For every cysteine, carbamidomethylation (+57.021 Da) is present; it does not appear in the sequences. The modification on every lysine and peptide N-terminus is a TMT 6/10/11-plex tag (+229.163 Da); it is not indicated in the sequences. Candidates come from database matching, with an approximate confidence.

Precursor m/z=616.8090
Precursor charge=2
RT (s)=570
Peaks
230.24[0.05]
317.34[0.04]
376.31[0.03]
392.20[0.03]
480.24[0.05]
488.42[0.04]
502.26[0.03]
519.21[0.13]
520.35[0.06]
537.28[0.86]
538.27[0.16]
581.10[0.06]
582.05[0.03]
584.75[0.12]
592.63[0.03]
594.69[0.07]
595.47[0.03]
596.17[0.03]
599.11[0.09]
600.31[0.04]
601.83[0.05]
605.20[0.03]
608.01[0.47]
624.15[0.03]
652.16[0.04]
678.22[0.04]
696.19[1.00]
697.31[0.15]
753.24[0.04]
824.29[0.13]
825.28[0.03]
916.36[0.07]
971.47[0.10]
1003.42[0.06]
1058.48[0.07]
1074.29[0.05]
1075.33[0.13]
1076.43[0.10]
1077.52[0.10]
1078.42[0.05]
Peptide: SYTDQFSR
Estimated probability: 99%
Mass error: -0.1 ppm; Explained intensity: 73%; Bonds covered: 7 of 7; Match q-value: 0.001; Precursor neutral mass: 1231.603 Da
Ion assignments: 537.28: y4, 652.16: y5 +D, 753.24: y6 +T, 916.36: y7 +Y, 480.24: b2 +SY, 696.19: b4 +TD, 824.29: b5 +Q, 971.47: b6 +F, 1058.48: b7 +S, 392.20: y3-NH3, 519.21: y4-H2O, 678.22: b4-H2O, 608.01: p-H2O++, 520.35: y4-H2O isotope, 538.27: y4 isotope, 697.31: b4 isotope, 825.28: b5 isotope

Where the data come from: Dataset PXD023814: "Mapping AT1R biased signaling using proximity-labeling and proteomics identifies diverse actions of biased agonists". Source organism: Homo sapiens. The sample: material: cells (streptavidin-enriched proximity-labeled proteins); genotype: doxycycline-inducible AT1R-APEX overexpression; extract: biotin-streptavidin enrichment; method: TMT multiplexed labeling, Orbitrap. The protease used was trypsin. Fragmentation was carried out by CID. Fragments were measured at unit resolution, so match them within 0.5 m/z.